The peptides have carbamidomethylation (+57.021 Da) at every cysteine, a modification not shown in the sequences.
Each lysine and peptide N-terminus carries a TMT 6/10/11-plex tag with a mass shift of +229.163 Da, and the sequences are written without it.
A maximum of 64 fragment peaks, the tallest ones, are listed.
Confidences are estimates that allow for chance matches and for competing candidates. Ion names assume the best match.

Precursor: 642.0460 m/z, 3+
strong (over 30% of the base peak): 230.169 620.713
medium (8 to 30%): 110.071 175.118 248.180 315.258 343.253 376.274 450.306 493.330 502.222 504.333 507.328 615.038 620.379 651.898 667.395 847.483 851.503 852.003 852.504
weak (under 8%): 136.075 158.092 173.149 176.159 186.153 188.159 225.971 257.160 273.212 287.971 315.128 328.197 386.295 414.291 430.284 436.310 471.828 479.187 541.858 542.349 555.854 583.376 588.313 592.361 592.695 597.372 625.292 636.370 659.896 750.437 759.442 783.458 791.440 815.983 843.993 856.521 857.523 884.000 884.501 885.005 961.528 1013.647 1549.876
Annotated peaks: y1 +K (376.274); y2 +Q (504.333); y3 +Y (667.395); y9^2 (791.440); b1 +L (343.253); b2 +A (414.291); b3 +Q (542.349); b4^2 +K (450.306); b5 +N (1013.647); b5^2 (507.328); b6^2 +P (555.854); y4-CH4SO (750.437); y5-CH4SO (847.483); y6-CH4SO (961.528); y9-CH4SO^2 (759.442); a1 (315.258); a2 (386.295); precursor-CH4SO^3 (620.713); precursor-NH3^3 (636.370); imm Y (136.075); intact tag (230.169)
Assignment: LAQKNPM[+15.9949]YQK
Certainty: secure
Theoretical neutral mass: 1923.1220 Da; Error: -3.0 ppm; Explained intensity: 56%; Cleavages seen: 9 of 9; Protein match: Splicing factor, proline- and glutamine-rich (Sfpq, Q8VIJ6); Position in protein: 455-464; Protein's organism: Mus musculus; Order taken from the database: none

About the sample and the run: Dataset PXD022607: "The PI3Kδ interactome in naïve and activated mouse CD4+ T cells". organism=Mus musculus. Recorded for this sample: material: CD4+ T cell blasts; extract: streptavidin affinity purification; mixed: p110δ-AviTag vs control pull-down, unstimulated vs TCR-stimulated. Digestion enzyme: trypsin. Which instrument and fragmentation? Q Exactive Plus and HCD.